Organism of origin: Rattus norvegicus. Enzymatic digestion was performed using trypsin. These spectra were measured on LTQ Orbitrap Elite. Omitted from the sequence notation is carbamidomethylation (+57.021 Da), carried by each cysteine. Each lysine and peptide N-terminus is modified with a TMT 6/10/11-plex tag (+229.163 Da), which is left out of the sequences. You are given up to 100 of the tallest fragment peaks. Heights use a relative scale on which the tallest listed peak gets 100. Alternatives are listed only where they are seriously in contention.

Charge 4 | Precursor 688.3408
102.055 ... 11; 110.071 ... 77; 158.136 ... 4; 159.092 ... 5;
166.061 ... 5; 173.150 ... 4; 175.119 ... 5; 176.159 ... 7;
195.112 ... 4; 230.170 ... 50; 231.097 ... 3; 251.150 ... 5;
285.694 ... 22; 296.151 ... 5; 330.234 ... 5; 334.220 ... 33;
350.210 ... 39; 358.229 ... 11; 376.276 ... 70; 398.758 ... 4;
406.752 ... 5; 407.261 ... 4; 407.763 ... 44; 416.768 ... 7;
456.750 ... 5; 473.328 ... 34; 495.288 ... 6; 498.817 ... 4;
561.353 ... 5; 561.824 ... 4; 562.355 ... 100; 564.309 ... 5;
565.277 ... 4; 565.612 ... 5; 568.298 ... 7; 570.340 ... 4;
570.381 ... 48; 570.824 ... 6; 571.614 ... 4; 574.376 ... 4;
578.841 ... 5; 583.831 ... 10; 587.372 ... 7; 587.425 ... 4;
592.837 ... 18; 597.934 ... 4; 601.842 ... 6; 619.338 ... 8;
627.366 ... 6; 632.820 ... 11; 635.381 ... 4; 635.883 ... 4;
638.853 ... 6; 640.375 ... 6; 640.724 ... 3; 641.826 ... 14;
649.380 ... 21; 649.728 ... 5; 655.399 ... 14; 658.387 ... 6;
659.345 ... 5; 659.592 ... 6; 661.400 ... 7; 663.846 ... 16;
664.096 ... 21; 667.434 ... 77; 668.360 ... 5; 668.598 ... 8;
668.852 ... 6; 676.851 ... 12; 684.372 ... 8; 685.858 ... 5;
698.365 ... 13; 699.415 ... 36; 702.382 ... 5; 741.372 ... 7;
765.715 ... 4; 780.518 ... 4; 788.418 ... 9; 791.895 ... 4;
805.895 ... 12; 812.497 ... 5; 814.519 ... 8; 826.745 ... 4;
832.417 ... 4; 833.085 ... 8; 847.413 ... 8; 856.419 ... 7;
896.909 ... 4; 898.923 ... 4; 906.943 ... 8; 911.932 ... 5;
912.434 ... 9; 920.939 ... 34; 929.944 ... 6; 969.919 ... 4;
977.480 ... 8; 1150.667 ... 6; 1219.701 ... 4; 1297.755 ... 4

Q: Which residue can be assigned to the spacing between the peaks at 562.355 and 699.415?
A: gap=137.060; residue=histidine (H); residue mass=137.059

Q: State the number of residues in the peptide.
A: It has 16 residues.

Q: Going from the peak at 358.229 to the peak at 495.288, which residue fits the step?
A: That is a gap of 137.059, so it matches histidine (H) (residue mass 137.059).

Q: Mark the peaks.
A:
m/z 562.355: y2
m/z 110.071: immonium H
m/z 376.276: y1
m/z 230.170: tag ion
m/z 350.210: y3(2+)
m/z 699.415: y3
m/z 920.939: b12-H3PO4(2+)
m/z 664.096: precursor-H3PO4(4+)+i
m/z 663.846: precursor-H3PO4(4+)
m/z 676.851: b8-H3PO4(2+)
m/z 805.895: b10-H3PO4(2+)
m/z 102.055: immonium E
m/z 358.229: b1
m/z 977.480: b13-H3PO4(2+)
m/z 619.338: b7-H3PO4(2+)
m/z 741.372: b9-H3PO4(2+)
m/z 856.419: b11-H3PO4(2+)
m/z 495.288: b2
m/z 812.497: y4
m/z 406.752: y4(2+)
m/z 330.234: a1
m/z 564.309: b3-H3PO4
m/z 159.092: immonium W
m/z 561.824: b6-H3PO4(2+)
m/z 969.919: b12(2+)

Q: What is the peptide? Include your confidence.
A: QHS[Phospho]KSNDDEETEIHWK
Reliability: 0.85
Not ruled out: QHSKS[Phospho]NDDEETEIHWK (prob. 0.15)
The fragments leave the site open.

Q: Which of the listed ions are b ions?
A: b1, b2 and b12.